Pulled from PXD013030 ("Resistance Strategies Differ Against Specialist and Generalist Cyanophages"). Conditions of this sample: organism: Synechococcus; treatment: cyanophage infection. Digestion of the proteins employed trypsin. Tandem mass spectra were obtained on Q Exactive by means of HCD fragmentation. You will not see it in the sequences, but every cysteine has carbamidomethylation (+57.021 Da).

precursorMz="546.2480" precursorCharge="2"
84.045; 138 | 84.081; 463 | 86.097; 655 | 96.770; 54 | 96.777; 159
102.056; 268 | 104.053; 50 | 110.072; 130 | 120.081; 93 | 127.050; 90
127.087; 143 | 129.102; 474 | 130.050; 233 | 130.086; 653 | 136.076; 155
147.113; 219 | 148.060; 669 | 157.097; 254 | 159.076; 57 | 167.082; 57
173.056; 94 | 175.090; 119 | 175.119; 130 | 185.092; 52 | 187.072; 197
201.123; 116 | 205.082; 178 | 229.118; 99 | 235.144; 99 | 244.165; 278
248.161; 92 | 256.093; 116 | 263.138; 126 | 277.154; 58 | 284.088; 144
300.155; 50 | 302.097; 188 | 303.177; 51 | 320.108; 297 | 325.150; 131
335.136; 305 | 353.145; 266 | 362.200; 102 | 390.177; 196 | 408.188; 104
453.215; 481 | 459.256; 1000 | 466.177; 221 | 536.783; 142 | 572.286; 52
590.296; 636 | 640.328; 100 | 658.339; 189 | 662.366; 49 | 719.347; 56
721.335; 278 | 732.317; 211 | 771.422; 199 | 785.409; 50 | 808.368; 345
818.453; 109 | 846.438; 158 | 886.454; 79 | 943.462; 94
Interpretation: EGPSMMPGGTK
Assignment confidence: very high, 99%
Chemical formula: C44H74N12O16S2
Error: +2.5 ppm
Backbone bonds with an ion: 8 of 10
Termini: one end was not made by the enzyme
Residues whose order the peaks leave open: E1-G2
Annotation: {"84.045": "imm. E-H2O", "84.081": "imm. K-NH3", "102.056": "a1", "104.053": "imm. M", "129.102": "y1-H2O", "130.086": "y1-NH3", "147.113": "y1", "159.076": "a2", "187.072": "b2", "248.161": "y2", "353.145": "b4-H2O", "362.200": "y4", "453.215": "y9 2+", "459.256": "y5", "572.286": "y6-H2O", "590.296": "y6", "721.335": "y7", "808.368": "y8"}